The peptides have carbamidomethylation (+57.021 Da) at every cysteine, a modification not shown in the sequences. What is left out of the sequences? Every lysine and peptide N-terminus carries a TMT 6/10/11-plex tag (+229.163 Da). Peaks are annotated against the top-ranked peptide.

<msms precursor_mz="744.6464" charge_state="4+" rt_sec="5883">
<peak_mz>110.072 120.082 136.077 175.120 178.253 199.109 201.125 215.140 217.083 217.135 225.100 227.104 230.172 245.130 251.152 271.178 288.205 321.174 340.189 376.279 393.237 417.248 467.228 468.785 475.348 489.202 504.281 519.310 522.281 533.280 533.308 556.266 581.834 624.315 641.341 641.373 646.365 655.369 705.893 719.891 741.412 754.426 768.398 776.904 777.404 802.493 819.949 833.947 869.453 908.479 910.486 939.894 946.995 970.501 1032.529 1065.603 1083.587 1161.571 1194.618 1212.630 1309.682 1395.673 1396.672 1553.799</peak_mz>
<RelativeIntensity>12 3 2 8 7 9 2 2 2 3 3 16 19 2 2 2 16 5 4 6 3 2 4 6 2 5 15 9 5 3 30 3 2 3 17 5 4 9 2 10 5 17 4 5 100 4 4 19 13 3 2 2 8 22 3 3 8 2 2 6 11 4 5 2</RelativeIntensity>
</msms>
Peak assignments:
175.120	y1+
288.205	y2+
417.248	y3+
504.281	y4+
641.341	y5+
321.174	y5++
754.426	y6+
869.453	y7+
970.501	y8+
1083.587	y9+
1212.630	y10+
1309.682	y11+
393.237	b1+
522.281	b2+
468.785	b4++
1065.603	b5+
533.308	b5++
581.834	b6++
655.369	b7++
719.891	b8++
1553.799	b9+
777.404	b9++
833.947	b10++
946.995	b12++
271.178	y2-NH3+
624.315	y5-NH3+
1194.618	y10-H2O+
646.365	b7-H2O++
768.398	b9-H2O++
199.109	internal EP-CO
215.140	internal IT
217.083	internal TD
217.135	internal PF-CO
225.100	internal HS
227.104	internal EP
245.130	internal PF
251.152	internal IH
340.189	internal LPE
467.228	internal TDIH
489.202	internal PFED
556.266	internal PEITD
110.072	immonium H
120.082	immonium F
136.077	immonium Y
230.172	intact tag
First choice: YEGKEPFEDLPEITDIHSEIR (0.99)
Modifications: only the fixed ones
Formula: C128[13C]8H209N29[15N]2O43
Cleavages seen: 19 of 20
Protein: Acyl-ACP thioesterase (Dhaf_3168, B8G1D8)
Position in protein: 136-156
Taxon: Desulfitobacterium hafniense

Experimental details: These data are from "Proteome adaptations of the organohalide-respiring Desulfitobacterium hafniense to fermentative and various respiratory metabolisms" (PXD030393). Organism(s): Desulfitobacterium hafniense DCB-2. Experimental condition: strain: DCB-2; material: cells; extract: OFF-Gel peptide fraction; fraction: 01. Cleaved with trypsin. Instrument used: Orbitrap Fusion Lumos. Fragmentation used: HCD.